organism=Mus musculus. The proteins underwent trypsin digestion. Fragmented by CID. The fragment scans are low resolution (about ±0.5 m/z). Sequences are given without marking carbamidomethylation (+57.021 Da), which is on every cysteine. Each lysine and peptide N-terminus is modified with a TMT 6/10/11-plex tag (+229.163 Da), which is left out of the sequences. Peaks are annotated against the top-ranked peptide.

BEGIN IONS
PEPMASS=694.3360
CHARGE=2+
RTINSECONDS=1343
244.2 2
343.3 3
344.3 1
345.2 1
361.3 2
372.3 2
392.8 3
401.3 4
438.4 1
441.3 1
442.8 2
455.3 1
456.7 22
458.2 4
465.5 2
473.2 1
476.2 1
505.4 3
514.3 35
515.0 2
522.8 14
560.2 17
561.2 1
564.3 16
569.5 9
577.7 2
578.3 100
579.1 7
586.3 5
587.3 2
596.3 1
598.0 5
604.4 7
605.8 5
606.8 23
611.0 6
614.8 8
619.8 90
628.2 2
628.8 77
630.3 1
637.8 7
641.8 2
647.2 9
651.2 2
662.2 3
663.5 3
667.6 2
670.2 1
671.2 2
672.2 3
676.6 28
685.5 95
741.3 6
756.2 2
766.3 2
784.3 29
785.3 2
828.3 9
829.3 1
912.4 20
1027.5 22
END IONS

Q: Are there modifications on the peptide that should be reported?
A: No reportable modification.

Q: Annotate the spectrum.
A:
m/z 361.3: y3
m/z 456.7: b7²⁺
m/z 458.2: y4-H2O
m/z 514.3: b8²⁺
m/z 560.2: b4
m/z 561.2: b4 M+1
m/z 578.3: b9²⁺
m/z 586.3: y5-H2O
m/z 604.4: y5
m/z 628.8: b10²⁺
m/z 647.2: b5
m/z 685.5: precursor-H2O²⁺
m/z 741.3: y6
m/z 784.3: b6
m/z 785.3: b6 M+1
m/z 828.3: y7
m/z 829.3: y7 M+1
m/z 912.4: b7
m/z 1027.5: b8

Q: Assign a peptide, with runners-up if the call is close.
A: SGGESHQDQTL
Estimated probability: 0.99